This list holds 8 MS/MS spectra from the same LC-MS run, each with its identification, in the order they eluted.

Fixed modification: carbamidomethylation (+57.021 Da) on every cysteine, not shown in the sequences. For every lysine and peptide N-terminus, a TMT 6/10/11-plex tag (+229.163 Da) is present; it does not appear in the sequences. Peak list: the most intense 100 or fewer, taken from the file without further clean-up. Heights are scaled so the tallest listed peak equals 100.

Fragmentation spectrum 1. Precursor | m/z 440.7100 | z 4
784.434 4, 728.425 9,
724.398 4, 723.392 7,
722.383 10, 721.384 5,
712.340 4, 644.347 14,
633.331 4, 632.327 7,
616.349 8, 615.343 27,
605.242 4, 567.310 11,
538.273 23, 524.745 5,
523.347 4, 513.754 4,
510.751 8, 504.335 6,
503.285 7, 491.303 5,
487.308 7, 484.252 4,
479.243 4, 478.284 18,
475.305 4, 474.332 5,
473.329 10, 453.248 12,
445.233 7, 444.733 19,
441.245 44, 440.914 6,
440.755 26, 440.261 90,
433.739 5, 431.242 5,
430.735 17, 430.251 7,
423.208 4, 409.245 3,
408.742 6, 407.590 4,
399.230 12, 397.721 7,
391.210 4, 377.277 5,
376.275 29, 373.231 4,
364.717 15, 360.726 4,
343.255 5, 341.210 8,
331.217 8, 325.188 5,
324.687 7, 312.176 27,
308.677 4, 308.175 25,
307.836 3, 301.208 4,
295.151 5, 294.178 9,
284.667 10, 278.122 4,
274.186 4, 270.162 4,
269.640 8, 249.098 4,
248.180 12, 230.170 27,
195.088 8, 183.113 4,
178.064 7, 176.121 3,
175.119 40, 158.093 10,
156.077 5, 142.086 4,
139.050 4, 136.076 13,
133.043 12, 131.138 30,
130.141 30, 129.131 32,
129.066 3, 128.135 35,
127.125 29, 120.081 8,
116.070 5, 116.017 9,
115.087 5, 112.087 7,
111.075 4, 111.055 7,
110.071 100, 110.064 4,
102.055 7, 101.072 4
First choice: TFHLCCSSPEHR
Reliability: 99%
Other contenders: nothing close
Calculated mass: 1758.8133 Da
From protein: TIAM Rac1 associated GEF 1 (TIAM1, A0A8V0Y5Z4)
Protein's organism: Gallus gallus
Precursor neutral mass: 1758.811 Da
Annotation: 175.12 [y1]; 312.18 [y2]; 538.27 [y4]; 269.64 [y4++]; 712.34 [y6]; 331.22 [b1]; 478.28 [b2]; 615.34 [b3]; 308.18 [b3++]; 728.43 [b4]; 364.72 [b4++]; 444.73 [b5++]; 524.75 [b6++]; 158.09 [y1-NH3]; 295.15 [y2-NH3]; 423.21 [y3-H2O]; 102.06 [E immonium]; 110.07 [H immonium]; 112.09 [R-NH3 immonium]; 120.08 [F immonium]; 133.04 [C(cam) immonium]; 230.17 [cleaved tag]; 127.13 [reporter]; 128.14 [reporter]; 129.13 [reporter]; 130.14 [reporter]; 131.14 [reporter]; 111.08 [H immonium iso1]; 176.12 [y1 iso1]; 308.68 [b3++ iso1]; 445.23 [b5++ iso1]; 616.35 [b3 iso1]

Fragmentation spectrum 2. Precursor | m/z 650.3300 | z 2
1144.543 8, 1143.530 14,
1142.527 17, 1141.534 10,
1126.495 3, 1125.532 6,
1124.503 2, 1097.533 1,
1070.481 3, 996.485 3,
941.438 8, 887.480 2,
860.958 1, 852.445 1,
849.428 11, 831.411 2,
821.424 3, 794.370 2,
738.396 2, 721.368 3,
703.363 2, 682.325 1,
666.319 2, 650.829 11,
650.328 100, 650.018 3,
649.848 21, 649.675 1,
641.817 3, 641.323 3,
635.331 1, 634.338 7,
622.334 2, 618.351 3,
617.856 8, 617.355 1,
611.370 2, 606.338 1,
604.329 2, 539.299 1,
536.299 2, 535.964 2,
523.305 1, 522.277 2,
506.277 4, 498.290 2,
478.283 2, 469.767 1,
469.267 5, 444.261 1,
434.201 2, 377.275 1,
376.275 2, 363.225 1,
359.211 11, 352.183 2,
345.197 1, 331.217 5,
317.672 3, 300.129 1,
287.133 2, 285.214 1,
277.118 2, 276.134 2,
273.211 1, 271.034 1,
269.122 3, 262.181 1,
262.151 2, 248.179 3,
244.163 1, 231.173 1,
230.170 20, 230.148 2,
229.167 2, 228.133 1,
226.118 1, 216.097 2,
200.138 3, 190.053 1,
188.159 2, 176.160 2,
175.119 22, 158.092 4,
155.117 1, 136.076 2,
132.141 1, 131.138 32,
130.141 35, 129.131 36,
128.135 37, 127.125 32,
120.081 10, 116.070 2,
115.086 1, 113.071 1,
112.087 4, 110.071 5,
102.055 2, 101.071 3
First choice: EFQSQFER
Reliability: 99%
Other contenders: nothing close
Calculated mass: 1298.6458 Da
From protein: Phosphatidylinositol 4-kinase type 2-beta (PI4K2B, Q5ZIK0)
Protein's organism: Gallus gallus
Precursor neutral mass: 1298.645 Da
Annotation: 175.12 [y1]; 666.32 [y5]; 794.37 [y6]; 941.44 [y7]; 359.21 [b1]; 506.28 [b2]; 634.34 [b3]; 721.37 [b4]; 849.43 [b5]; 996.49 [b6]; 1125.53 [b7]; 158.09 [y1-NH3]; 287.13 [y2-NH3]; 434.20 [y3-NH3]; 703.36 [b4-H2O]; 831.41 [b5-H2O]; 331.22 [a1]; 478.28 [a2]; 606.34 [a3]; 641.32 [p-H2O++]; 641.82 [p-NH3++]; 650.33 [p++]; 216.10 [internal QS]; 276.13 [internal FQ]; 277.12 [internal FE]; 101.07 [Q immonium]; 102.06 [E immonium]; 112.09 [R-NH3 immonium]; 120.08 [F immonium]; 230.17 [cleaved tag]; 127.13 [reporter]; 128.14 [reporter]; 129.13 [reporter]; 130.14 [reporter]; 131.14 [reporter]; 132.14 [reporter iso1]; 231.17 [cleaved tag iso1]; 650.83 [p++ iso1]

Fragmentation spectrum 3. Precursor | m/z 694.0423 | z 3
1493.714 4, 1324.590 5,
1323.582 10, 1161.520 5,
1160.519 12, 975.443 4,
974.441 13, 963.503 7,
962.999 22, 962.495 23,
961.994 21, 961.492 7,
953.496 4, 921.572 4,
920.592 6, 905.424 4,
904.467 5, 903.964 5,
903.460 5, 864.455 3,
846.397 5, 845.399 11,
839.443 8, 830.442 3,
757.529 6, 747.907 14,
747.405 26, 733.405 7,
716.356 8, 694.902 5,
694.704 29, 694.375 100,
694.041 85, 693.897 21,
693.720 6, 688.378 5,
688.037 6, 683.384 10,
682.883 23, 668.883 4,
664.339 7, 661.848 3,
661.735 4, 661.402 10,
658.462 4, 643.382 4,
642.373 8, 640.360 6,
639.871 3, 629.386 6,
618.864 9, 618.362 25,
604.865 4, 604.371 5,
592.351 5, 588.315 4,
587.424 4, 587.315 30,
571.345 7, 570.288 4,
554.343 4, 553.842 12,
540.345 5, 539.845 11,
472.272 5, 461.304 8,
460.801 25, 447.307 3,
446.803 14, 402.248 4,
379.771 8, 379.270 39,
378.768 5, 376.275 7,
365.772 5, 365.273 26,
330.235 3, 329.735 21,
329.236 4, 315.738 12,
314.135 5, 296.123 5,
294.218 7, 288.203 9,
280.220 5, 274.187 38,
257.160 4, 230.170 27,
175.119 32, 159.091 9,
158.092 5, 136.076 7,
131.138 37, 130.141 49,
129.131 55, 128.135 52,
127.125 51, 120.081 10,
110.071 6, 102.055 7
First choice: KAVYWEEEPSEVR
Reliability: 99%
Other contenders: nothing close
Calculated mass: 2079.1043 Da
From protein: SEC23-interacting protein (SEC23IP, A0A8V0XG70)
Protein's organism: Gallus gallus
Precursor neutral mass: 2079.105 Da
Annotation: 175.12 [y1]; 274.19 [y2]; 587.32 [y5]; 716.36 [y6]; 845.40 [y7]; 974.44 [y8]; 1160.52 [y9]; 1323.58 [y10]; 587.42 [b1]; 294.22 [b1++]; 658.46 [b2]; 329.74 [b2++]; 757.53 [b3]; 379.27 [b3++]; 920.59 [b4]; 460.80 [b4++]; 553.84 [b5++]; 618.36 [b6++]; 682.88 [b7++]; 747.41 [b8++]; 839.44 [b10++]; 953.50 [b12++]; 158.09 [y1-NH3]; 257.16 [y2-NH3]; 570.29 [y5-NH3]; 830.44 [b10-H2O++]; 688.04 [p-H2O+++]; 694.04 [p+++]; 296.12 [internal EPS-H2O]; 314.14 [internal EPS]; 102.06 [E immonium]; 136.08 [Y immonium]; 159.09 [W immonium]; 230.17 [cleaved tag]; 127.13 [reporter]; 128.14 [reporter]; 129.13 [reporter]; 130.14 [reporter]; 131.14 [reporter]; 330.24 [b2++ iso1]; 379.77 [b3++ iso1]; 461.30 [b4++ iso1]; 554.34 [b5++ iso1]; 588.32 [y5 iso1]; 618.86 [b6++ iso1]; 683.38 [b7++ iso1]; 694.38 [p+++ iso1]; 694.70 [p+++ iso2]; 747.91 [b8++ iso1]; 846.40 [y7 iso1]; 975.44 [y8 iso1]; 1161.52 [y9 iso1]; 1324.59 [y10 iso1]

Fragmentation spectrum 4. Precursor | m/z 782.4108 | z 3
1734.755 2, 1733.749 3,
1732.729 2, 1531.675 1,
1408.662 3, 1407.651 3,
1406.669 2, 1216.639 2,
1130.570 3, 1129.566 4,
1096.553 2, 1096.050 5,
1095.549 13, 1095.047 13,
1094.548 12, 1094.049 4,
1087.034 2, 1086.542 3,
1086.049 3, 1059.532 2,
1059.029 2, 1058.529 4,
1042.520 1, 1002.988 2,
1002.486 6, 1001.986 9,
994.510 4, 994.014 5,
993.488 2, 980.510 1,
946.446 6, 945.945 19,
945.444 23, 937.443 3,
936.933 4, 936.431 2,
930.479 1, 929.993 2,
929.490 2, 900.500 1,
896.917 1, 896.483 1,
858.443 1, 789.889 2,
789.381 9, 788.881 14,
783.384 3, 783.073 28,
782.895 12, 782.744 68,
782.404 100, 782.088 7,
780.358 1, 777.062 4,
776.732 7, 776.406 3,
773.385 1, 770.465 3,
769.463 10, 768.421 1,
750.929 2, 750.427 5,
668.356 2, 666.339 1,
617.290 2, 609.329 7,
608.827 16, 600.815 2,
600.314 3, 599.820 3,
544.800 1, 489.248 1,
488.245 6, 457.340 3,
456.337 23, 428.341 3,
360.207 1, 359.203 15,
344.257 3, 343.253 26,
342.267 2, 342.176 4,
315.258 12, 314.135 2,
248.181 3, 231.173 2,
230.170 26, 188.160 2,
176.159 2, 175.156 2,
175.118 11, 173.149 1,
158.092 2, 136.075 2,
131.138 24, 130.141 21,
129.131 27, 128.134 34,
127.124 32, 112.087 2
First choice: IIPTDMNDQNKEEPSR
Reliability: 99%
Other contenders: nothing close
Calculated mass: 2344.2099 Da
From protein: Mannosyltransferase (ALG9, A0A8V0ZKG9)
Protein's organism: Gallus gallus
Precursor neutral mass: 2344.211 Da
Annotation: 175.12 [y1]; 359.20 [y3]; 488.25 [y4]; 617.29 [y5]; 544.80 [y7++]; 1216.64 [y8]; 608.83 [y8++]; 666.34 [y9++]; 788.88 [y11++]; 896.92 [y13++]; 945.44 [y14++]; 1001.99 [y15++]; 343.25 [b1]; 456.34 [b2]; 769.46 [b5]; 900.50 [b6]; 1129.57 [b8]; 929.49 [b12++]; 994.01 [b13++]; 1086.05 [b15++]; 158.09 [y1-NH3]; 342.18 [y3-NH3]; 599.82 [y8-H2O++]; 600.31 [y8-NH3++]; 936.43 [y14-H2O++]; 936.93 [y14-NH3++]; 315.26 [a1]; 428.34 [a2]; 776.41 [p-H2O+++]; 776.73 [p-NH3+++]; 782.40 [p+++]; 314.14 [internal PTD]; 112.09 [R-NH3 immonium]; 230.17 [cleaved tag]; 127.12 [reporter]; 128.13 [reporter]; 129.13 [reporter]; 130.14 [reporter]; 131.14 [reporter]; 231.17 [cleaved tag iso1]; 344.26 [b1 iso1]; 360.21 [y3 iso1]; 457.34 [b2 iso1]; 489.25 [y4 iso1]; 600.82 [y8-NH3++ iso1]; 609.33 [y8++ iso1]; 770.47 [b5 iso1]; 777.06 [p-NH3+++ iso1]; 782.74 [p+++ iso1]; 783.07 [p+++ iso2]; 789.38 [y11++ iso1]; 789.89 [y11++ iso2]; 929.99 [b12++ iso1]; 937.44 [y14-NH3++ iso1]; 945.95 [y14++ iso1]; 946.45 [y14++ iso2]; 994.51 [b13++ iso1]; 1002.49 [y15++ iso1]; 1002.99 [y15++ iso2]; 1086.54 [b15++ iso1]; 1087.03 [b15++ iso2]; 1130.57 [b8 iso1]

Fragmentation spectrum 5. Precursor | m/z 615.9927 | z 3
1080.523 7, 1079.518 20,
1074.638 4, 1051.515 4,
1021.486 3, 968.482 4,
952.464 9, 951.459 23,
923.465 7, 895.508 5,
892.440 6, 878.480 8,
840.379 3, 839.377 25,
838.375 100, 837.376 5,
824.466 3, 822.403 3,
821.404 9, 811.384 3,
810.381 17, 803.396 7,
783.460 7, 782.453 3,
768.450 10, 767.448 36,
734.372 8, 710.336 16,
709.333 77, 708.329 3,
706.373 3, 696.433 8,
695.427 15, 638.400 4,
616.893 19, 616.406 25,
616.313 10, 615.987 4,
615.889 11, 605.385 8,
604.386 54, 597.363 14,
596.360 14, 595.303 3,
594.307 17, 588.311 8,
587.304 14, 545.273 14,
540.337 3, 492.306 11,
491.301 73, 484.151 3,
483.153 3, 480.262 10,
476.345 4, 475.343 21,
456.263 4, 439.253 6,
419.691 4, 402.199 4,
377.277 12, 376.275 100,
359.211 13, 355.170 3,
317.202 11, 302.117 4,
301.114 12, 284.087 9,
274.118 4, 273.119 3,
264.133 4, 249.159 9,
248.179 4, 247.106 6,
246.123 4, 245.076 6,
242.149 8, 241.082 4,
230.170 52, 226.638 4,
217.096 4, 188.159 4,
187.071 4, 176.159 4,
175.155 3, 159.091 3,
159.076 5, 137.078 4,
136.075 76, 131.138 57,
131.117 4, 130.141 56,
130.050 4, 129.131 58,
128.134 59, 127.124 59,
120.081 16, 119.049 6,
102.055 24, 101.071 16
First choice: SYNDELQYLDK
Reliability: 99%
Other contenders: nothing close
Calculated mass: 1844.9562 Da
From protein: RNA-splicing ligase RtcB homolog (RTCB, F1NYI3)
Protein's organism: Gallus gallus
Precursor neutral mass: 1844.956 Da
Annotation: 376.28 [y1]; 491.30 [y2]; 604.39 [y3]; 767.45 [y4]; 895.51 [y5]; 317.20 [b1]; 480.26 [b2]; 594.31 [b3]; 709.33 [b4]; 838.38 [b5]; 951.46 [b6]; 1079.52 [b7]; 878.48 [y5-NH3]; 439.25 [y5-H2O++]; 810.38 [a5]; 923.47 [a6]; 615.99 [p+++]; 242.15 [internal LQ]; 245.08 [internal DE]; 101.07 [Q immonium]; 102.06 [E immonium]; 136.08 [Y immonium]; 230.17 [cleaved tag]; 127.12 [reporter]; 128.13 [reporter]; 129.13 [reporter]; 130.14 [reporter]; 131.14 [reporter]; 137.08 [Y immonium iso1]; 377.28 [y1 iso1]; 492.31 [y2 iso1]; 605.39 [y3 iso1]; 710.34 [b4 iso1]; 768.45 [y4 iso1]; 811.38 [a5 iso1]; 839.38 [b5 iso1]; 840.38 [b5 iso2]; 952.46 [b6 iso1]; 1080.52 [b7 iso1]

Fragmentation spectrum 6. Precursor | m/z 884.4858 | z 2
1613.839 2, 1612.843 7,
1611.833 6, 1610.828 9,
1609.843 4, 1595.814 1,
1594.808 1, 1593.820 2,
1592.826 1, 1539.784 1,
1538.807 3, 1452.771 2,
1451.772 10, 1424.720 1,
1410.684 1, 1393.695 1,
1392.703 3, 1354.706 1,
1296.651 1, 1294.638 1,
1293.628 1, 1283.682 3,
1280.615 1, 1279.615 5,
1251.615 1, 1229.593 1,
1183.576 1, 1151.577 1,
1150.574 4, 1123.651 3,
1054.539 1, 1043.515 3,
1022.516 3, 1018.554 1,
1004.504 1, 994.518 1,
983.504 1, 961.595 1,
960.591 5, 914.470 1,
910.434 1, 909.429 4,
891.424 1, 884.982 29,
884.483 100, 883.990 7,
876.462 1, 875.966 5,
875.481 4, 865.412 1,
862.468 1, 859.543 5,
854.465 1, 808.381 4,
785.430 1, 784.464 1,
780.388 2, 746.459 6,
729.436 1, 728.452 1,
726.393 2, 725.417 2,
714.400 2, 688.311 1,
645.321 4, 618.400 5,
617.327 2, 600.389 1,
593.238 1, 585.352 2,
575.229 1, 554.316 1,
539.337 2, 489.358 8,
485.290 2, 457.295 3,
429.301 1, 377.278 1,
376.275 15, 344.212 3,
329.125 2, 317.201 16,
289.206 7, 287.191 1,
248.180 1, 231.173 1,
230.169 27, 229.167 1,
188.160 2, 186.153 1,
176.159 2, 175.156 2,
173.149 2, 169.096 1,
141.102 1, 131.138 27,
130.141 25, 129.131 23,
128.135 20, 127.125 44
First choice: SPACYTLQELK
Reliability: 99%
Other contenders: nothing close
Calculated mass: 1766.9643 Da
Precursor neutral mass: 1766.957 Da
Annotation: 376.28 [y1]; 489.36 [y2]; 618.40 [y3]; 746.46 [y4]; 859.54 [y5]; 960.59 [y6]; 1123.65 [y7]; 1283.68 [y8]; 1451.77 [y10]; 726.39 [y10++]; 317.20 [b1]; 485.29 [b3]; 645.32 [b4]; 808.38 [b5]; 909.43 [b6]; 1022.52 [b7]; 1150.57 [b8]; 1279.62 [b9]; 1392.70 [b10]; 600.39 [y3-H2O]; 728.45 [y4-H2O]; 729.44 [y4-NH3]; 891.42 [b6-H2O]; 1004.50 [b7-H2O]; 289.21 [a1]; 457.30 [a3]; 617.33 [a4]; 780.39 [a5]; 994.52 [a7]; 1251.62 [a9]; 875.48 [p-H2O++]; 875.97 [p-NH3++]; 884.48 [p++]; 141.10 [internal PA-CO]; 169.10 [internal PA]; 329.13 [internal PAC]; 593.24 [internal PACYT]; 230.17 [cleaved tag]; 127.13 [reporter]; 128.14 [reporter]; 129.13 [reporter]; 130.14 [reporter]; 131.14 [reporter]; 231.17 [cleaved tag iso1]; 377.28 [y1 iso1]; 876.46 [p-NH3++ iso1]; 884.98 [p++ iso1]; 910.43 [b6 iso1]; 961.60 [y6 iso1]; 1151.58 [b8 iso1]; 1280.62 [b9 iso1]; 1393.70 [b10 iso1]; 1452.77 [y10 iso1]

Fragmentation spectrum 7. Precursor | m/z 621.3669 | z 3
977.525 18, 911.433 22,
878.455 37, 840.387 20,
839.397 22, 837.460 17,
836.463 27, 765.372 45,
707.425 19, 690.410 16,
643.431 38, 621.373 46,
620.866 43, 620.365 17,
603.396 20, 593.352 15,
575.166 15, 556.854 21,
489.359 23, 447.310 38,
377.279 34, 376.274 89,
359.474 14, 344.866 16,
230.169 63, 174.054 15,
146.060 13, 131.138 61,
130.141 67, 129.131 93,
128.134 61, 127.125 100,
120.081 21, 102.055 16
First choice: MFQELVLEPVAK
Reliability: 99%
Other contenders: nothing close
Calculated mass: 1861.0789 Da
From protein: Neurobeachin-like protein 2 (NBEAL2, A0A8V1A682)
Protein's organism: Gallus gallus
Precursor neutral mass: 1861.079 Da
Annotation: 376.27 [y1]; 447.31 [y2]; 643.43 [y4]; 765.37 [b4]; 878.46 [b5]; 977.53 [b6]; 102.06 [E immonium]; 120.08 [F immonium]; 230.17 [cleaved tag]; 127.13 [reporter]; 128.13 [reporter]; 129.13 [reporter]; 130.14 [reporter]; 131.14 [reporter]; 377.28 [y1 iso1]

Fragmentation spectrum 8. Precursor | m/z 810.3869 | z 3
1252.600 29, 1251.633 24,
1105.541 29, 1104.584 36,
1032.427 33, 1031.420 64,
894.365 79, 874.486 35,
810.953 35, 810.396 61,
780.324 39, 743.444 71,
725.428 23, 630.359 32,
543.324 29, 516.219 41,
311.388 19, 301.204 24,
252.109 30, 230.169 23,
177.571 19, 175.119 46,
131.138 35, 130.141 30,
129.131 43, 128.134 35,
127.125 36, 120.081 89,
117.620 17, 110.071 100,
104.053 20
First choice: ALESLMTEFFHNCTTNER
Reliability: 99%
Other contenders: nothing close
Calculated mass: 2428.1354 Da
From protein: Exportin 6 (XPO6, A0A8V0Z5T8)
Protein's organism: Gallus gallus
Precursor neutral mass: 2428.139 Da
Annotation: 175.12 [y1]; 780.32 [y6]; 894.37 [y7]; 1031.42 [y8]; 516.22 [y8++]; 301.20 [b1]; 543.32 [b3]; 630.36 [b4]; 743.44 [b5]; 874.49 [b6]; 1104.58 [b8]; 1251.63 [b9]; 725.43 [b5-H2O]; 252.11 [internal HN]; 104.05 [M immonium]; 110.07 [H immonium]; 120.08 [F immonium]; 230.17 [cleaved tag]; 127.13 [reporter]; 128.13 [reporter]; 129.13 [reporter]; 130.14 [reporter]; 131.14 [reporter]; 1032.43 [y8 iso1]

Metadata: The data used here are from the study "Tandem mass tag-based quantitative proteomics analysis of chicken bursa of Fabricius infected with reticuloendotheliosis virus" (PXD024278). Biological source: Gallus gallus. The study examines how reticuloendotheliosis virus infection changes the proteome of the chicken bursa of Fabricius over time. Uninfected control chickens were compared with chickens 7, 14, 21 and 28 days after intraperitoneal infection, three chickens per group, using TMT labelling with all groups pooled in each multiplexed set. The sample: strain: specific-pathogen-free chicken; material: bursa of Fabricius; fraction: 5. Enzyme: trypsin. For these measurements the instrument was Q Exactive Plus and fragmentation was done by HCD.